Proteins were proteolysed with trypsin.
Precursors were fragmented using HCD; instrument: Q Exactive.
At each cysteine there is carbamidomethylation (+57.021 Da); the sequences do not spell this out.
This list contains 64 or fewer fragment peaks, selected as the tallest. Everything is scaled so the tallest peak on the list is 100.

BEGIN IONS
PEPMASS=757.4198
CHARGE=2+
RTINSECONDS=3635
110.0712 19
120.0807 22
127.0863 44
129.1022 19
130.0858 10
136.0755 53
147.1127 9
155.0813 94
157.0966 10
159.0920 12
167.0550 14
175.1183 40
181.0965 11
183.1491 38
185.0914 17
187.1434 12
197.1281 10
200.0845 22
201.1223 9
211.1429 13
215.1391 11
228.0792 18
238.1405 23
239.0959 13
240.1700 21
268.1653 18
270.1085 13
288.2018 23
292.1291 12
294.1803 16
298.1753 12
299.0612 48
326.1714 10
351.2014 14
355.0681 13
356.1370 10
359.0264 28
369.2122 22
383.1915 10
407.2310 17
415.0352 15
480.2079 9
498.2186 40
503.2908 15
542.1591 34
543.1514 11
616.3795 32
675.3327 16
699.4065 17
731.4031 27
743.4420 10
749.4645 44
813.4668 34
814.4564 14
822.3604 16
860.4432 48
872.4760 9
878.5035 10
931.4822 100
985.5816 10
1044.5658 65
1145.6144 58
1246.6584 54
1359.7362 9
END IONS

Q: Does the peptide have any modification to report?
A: None to report.

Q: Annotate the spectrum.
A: 175.1183 is y1, 288.2018 is y2, 503.2908 is y4, 616.3795 is y5, 731.4031 is y6, 860.4432 is y7, 931.4822 is y8, 1044.5658 is y9, 1145.6144 is y10, 1246.6584 is y11, 1359.7362 is y12, 155.0813 is b2, 268.1653 is b3, 369.2122 is b4, 351.2014 is b4-H2O, 127.0863 is a2, 240.1700 is a3, 183.1491 is internal PI-CO, 187.1434 is internal IT-CO, 197.1281 is internal IT-H2O, 201.1223 is internal LS, 211.1429 is internal PI, 215.1391 is internal IT

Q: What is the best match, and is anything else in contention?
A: {"GPITTLAEDLSQLR": "secure, 99%"}

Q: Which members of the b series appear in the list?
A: b2, b3 and b4.

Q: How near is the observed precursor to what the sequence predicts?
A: A theoretical m/z of 757.4147 puts the error at +6.8 ppm.

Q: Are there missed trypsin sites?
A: None present.